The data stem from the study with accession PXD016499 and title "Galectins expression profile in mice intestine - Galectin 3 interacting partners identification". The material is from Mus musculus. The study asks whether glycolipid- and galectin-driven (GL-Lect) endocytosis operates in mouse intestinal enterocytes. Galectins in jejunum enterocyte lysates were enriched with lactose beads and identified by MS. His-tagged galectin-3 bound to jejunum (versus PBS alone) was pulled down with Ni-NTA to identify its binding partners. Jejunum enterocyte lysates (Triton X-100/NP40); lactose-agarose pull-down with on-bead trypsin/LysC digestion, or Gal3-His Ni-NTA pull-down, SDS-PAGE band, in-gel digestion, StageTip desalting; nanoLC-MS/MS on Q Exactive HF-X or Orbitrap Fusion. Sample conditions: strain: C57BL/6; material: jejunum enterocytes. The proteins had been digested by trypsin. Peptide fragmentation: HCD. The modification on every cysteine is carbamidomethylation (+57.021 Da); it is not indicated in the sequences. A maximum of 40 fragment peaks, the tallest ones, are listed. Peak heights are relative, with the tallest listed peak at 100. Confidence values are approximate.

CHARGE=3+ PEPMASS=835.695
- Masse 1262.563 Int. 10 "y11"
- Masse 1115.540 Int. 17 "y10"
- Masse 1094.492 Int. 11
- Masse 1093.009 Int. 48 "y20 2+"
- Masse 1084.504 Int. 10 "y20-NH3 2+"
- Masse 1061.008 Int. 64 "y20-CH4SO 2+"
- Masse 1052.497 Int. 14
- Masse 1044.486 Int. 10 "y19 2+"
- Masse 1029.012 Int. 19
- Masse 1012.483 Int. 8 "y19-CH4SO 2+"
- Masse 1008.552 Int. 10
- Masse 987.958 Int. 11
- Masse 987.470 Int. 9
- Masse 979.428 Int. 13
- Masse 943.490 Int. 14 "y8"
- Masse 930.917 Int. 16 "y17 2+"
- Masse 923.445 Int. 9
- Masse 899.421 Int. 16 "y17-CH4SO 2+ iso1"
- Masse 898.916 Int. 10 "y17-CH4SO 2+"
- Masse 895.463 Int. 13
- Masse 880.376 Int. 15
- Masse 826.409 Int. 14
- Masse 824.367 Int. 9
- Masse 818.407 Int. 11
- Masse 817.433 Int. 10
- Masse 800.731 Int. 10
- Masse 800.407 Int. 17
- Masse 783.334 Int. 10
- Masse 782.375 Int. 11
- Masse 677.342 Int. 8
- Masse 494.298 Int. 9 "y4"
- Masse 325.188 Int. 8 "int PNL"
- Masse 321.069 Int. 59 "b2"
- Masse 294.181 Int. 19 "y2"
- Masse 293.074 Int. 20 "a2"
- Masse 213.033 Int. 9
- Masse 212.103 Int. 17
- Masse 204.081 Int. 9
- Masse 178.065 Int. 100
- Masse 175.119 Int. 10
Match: CCPNLTGGHM(ox)VM(ox)GDSFNTSLFK (90%)
Share of listed intensity explained: 48%
Protein's organism: Mus musculus